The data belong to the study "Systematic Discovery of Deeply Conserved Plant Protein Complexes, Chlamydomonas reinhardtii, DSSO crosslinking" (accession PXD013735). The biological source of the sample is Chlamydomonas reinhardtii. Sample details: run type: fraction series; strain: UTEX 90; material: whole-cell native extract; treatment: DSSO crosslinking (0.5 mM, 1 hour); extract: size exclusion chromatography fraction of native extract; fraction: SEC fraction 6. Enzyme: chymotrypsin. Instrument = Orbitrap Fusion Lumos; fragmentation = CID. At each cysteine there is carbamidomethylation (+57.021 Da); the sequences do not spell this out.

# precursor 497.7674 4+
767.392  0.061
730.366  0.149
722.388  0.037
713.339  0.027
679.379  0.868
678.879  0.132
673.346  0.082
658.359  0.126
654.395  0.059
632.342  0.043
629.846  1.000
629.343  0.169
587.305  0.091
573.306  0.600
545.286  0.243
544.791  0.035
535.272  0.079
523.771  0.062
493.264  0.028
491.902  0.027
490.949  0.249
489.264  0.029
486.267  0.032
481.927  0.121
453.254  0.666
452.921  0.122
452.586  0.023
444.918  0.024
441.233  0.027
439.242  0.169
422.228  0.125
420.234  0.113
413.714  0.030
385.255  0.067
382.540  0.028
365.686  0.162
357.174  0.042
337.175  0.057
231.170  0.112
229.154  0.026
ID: FRVREGDSVVIGQCRPL
Confidence: 90%
Mods: only the fixed ones
Chemical formula: C85H142N28O25S
Calculated mass: 1987.0422 Da
Precursor mass error: -0.8 ppm
Intensity explained: 56%
Cleavages seen: 7 of 16
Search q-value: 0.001
Protein: Small ribosomal subunit protein uS17 N-terminal domain-containing protein (CHLRE_12g514500v5, A8JHC3)
Taxon: Chlamydomonas reinhardtii
Specificity: one end was not made by the enzyme
Order not fixed by the main ion series: F1-V9, P16-L17
Matched peaks: 229.154 -> y2; 337.175 -> y5++; 357.174 -> y6-NH3++; 365.686 -> y6++; 382.540 -> b10+++; 385.255 -> y3; 413.714 -> y7-NH3++; 420.234 -> b11+++; 422.228 -> y7++; 439.242 -> b12+++; 481.927 -> b13+++; 493.264 -> prec-H2O++++; 523.771 -> b9++; 535.272 -> b14+++; 545.286 -> y4; 573.306 -> b10++; 587.305 -> b15+++; 629.846 -> b11++; 658.359 -> b12++; 673.346 -> y5; 713.339 -> y6-NH3; 722.388 -> b13++; 730.366 -> y6